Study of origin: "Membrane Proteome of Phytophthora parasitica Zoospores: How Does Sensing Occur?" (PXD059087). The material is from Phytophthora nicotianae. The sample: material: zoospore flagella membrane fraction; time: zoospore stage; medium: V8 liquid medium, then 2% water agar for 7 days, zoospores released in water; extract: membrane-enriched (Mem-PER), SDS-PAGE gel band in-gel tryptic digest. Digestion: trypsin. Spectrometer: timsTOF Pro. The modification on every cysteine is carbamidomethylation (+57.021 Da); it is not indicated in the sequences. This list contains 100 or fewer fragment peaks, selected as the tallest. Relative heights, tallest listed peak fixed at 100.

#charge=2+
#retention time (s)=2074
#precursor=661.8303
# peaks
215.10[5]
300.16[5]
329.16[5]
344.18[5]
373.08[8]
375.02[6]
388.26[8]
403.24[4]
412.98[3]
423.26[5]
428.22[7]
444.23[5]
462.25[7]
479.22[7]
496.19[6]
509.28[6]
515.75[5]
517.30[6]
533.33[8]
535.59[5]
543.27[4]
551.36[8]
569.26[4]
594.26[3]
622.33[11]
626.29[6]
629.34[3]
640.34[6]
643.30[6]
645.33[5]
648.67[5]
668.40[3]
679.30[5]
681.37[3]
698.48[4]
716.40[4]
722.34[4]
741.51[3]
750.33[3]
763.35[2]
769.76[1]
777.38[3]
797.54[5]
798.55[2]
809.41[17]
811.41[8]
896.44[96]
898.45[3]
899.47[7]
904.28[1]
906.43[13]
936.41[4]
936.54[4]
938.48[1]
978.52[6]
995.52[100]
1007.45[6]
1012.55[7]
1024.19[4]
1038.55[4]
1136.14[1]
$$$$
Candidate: (ac)-ADVVSEYEAAVK - 0.99
Formula: C58H91N13O22
Theoretical neutral mass: 1321.6402 Da
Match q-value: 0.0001
Observed mass: 1321.646 Da
Order taken from the database: A1-V3, A9-K12
Annotated peaks:
- 215.10: int. DV
- 300.16: a3
- 388.26: y4
- 479.22: int. VSEY
- 517.30: y5
- 643.30: b6
- 809.41: y7
- 896.44: y8
- 995.52: y9